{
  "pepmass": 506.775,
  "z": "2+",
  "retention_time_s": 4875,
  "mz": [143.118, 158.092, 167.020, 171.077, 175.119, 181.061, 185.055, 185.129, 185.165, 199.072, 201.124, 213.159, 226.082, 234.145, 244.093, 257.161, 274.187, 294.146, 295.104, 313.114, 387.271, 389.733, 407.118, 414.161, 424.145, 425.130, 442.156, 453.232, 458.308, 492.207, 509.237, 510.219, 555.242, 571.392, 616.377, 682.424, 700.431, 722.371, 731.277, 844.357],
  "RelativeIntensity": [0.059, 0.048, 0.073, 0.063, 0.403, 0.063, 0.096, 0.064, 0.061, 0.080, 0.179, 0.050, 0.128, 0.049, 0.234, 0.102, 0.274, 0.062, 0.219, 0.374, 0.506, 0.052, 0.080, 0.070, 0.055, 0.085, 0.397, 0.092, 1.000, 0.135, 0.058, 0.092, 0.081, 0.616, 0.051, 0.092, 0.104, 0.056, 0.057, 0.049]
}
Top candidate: [Gln->pyro-Glu]-QSNELALVR
Conf.: 99%
PTMs: cyclisation to pyroglutamate on the N-terminus
Calculated monoisotopic mass: 1011.5349 Da
Intensity explained: 81%
Bonds covered: 7 of 8
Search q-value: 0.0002
Protein's organism: Rattus norvegicus
Neutral mass: 1011.535 Da
Assignments: 175.119 y1, 274.187 y2, 387.271 y3, 458.308 y4, 571.392 y5, 700.431 y6, 199.072 b2, 313.114 b3, 442.156 b4, 555.242 b5, 158.092 y1-NH3, 257.161 y2-NH3, 682.424 y6-H2O, 181.061 b2-H2O, 295.104 b3-H2O, 424.145 b4-H2O, 425.130 b4-NH3, 171.077 a2, 414.161 a4, 185.129 int. LA, 185.165 int. LV-CO, 213.159 int. LV, 226.082 int. NE-H2O, 244.093 int. NE

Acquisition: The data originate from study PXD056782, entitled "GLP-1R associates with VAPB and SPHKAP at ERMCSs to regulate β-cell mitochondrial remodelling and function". Taxon: Rattus norvegicus. The study asks how the activated GLP-1 receptor in pancreatic beta cells links to mitochondrial remodelling. Anti-FLAG co-immunoprecipitates from rat INS-1 832/3 cells stably expressing SNAP/FLAG-tagged human GLP-1R were analysed by label-free LC-MS/MS to define receptor interactors under vehicle versus brief agonist stimulation. Sample conditions: material: beta cell line (insulinoma cells); extract: anti-FLAG co-immunoprecipitate, on-bead tryptic digest. Enzyme: trypsin. Note that the data were acquired on Q Exactive with HCD fragmentation.